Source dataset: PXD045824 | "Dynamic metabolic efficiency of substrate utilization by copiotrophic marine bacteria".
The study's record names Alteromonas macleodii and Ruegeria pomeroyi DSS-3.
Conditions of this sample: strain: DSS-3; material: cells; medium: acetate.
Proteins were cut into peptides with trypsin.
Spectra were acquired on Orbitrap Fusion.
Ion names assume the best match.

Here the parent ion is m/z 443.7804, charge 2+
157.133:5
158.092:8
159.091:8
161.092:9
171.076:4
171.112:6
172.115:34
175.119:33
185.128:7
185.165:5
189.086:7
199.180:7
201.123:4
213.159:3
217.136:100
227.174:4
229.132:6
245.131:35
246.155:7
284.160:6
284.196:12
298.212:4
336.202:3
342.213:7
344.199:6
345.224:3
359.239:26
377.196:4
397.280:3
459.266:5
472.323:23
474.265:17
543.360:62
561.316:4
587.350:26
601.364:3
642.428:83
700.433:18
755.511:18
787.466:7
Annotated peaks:
- 175.119: y1 +R
- 246.155: y2 +A
- 359.239: y3 +I
- 472.323: y4 +L
- 543.360: y5 +A
- 642.428: y6 +V
- 755.511: y7 +L
- 245.131: b2 +ML
- 344.199: b3 +V
- 158.092: y1-NH3
- 229.132: y2-NH3
- 342.213: y3-NH3
- 217.136: a2
- 157.133: AL-CO internal
- 171.112: VA internal
- 185.128: AL internal
- 185.165: LV-CO internal
- 199.180: LI-CO internal
- 213.159: LV internal
- 227.174: LI internal
- 284.196: LVA internal
- 298.212: ALI internal
- 397.280: LVAL internal
ID: MLVALIAR [almost certain]
Share of listed intensity explained: 74%
Organism: Ruegeria pomeroyi
Order not fixed by the main ion series: none
Probably co-isolated: TSLLDAIR [z=2] - b2 189.086, y4 474.265, y5 587.350, y6 700.433, y7 787.466